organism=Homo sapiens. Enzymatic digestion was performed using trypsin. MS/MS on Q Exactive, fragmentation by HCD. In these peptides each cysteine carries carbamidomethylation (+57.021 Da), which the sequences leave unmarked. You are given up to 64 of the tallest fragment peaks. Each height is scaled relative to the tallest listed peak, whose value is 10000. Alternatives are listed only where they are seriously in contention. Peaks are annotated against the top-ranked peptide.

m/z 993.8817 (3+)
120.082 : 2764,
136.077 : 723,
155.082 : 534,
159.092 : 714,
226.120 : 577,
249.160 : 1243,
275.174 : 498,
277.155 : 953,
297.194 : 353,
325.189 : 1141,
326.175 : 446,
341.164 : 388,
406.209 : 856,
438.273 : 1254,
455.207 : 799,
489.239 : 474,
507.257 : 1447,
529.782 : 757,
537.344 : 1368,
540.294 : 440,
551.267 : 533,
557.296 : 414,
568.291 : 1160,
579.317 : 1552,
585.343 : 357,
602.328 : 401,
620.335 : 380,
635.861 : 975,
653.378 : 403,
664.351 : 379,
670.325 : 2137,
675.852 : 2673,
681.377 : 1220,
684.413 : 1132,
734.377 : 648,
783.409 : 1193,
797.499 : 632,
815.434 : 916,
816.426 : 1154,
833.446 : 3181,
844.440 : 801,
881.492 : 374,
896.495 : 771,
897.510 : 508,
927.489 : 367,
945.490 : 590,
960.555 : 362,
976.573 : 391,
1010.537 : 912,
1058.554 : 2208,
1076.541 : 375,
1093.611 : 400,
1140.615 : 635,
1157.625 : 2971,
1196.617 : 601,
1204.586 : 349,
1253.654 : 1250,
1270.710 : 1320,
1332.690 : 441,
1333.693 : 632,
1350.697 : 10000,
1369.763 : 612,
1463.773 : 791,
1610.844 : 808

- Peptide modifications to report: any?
  No reportable modification.

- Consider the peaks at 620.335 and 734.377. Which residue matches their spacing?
  For a gap of 114.042, the match is asparagine (N), with residue mass 114.043.

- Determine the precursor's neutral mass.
  The calculation (m/z − 1.00728) × 3 returns 2978.623 Da.

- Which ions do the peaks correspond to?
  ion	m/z
y2	275.174
y3	406.209
y4	507.257
y5	670.325
y6	783.409
y7	896.495
y8	1010.537
y9	1196.617
y10	1253.654
y11	1350.697
y11(2+)	675.852
y12	1463.773
y13	1610.844
b2	277.155
b5	620.335
b6	734.377
b7	833.446
b10	1058.554
b11	1157.625
b12	1270.710
b13	1369.763
y11-18	1332.690
b4-18	489.239
b5-18	602.328
b7-18	815.434
b7-17	816.426
b11-17	1140.615
a2	249.160
int. PG	155.082
int. PGA	226.120
int. VPGA	325.189
int. PGW	341.164
int. PGAVL	438.273
int. PGWN	455.207
int. PGAVLV	537.344
int. PGWNL	568.291
int. PGWNLI	681.377
F immonium	120.082
Y immonium	136.077
W immonium	159.092
y11-18 iso1	1333.693

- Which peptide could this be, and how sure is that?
  1. YIETLNVPGAVLVFLPGWNLIYTMQK 99%